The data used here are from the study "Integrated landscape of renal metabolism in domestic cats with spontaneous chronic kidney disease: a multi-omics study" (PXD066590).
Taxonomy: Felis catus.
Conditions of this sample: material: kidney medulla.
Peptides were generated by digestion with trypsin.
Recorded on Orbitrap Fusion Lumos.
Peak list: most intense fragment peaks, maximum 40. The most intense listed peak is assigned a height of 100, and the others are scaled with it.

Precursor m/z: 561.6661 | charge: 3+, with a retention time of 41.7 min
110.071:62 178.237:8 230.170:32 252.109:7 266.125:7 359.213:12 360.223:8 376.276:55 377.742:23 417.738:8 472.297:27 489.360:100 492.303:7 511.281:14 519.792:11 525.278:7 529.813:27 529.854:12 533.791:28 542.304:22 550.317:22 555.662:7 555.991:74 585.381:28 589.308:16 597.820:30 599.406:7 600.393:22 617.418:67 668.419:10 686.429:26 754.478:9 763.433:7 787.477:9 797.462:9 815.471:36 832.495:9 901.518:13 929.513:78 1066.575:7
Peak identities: 110.071 imm H; 230.170 whole tag; 252.109 internal-NH; 266.125 internal-HQ; 359.213 b1; 376.276 y1; 377.742 y4^2+; 472.297 b2; 489.360 y2; 525.278 b7-NH3^2+; 533.791 b7^2+; 555.662 precursor-H2O^3+; 555.991 precursor-NH3^3+; 585.381 b3; 589.308 b8-NH3^2+; 597.820 b8^2+; 599.406 y3-H2O; 600.393 y3-NH3; 617.418 y3; 668.419 b4-H2O; 686.429 b4; 754.478 y4; 787.477 a5; 797.462 b5-H2O; 815.471 b5; 901.518 a6; 929.513 b6; 1066.575 b7
Putative IDs: {"(tmt)-ELLTENHQLK(tmt)": "99%"}
Mods: a TMT 6/10/11-plex tag on the N-terminus and a TMT 6/10/11-plex tag on K10 | Precursor error: -0.2 ppm | Matched intensity: 84% | Backbone bonds with an ion: 9 of 9 | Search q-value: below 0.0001 | Protein: Optineurin (OPTN, A0ABI7XJT6) | Neutral mass: 1681.976 Da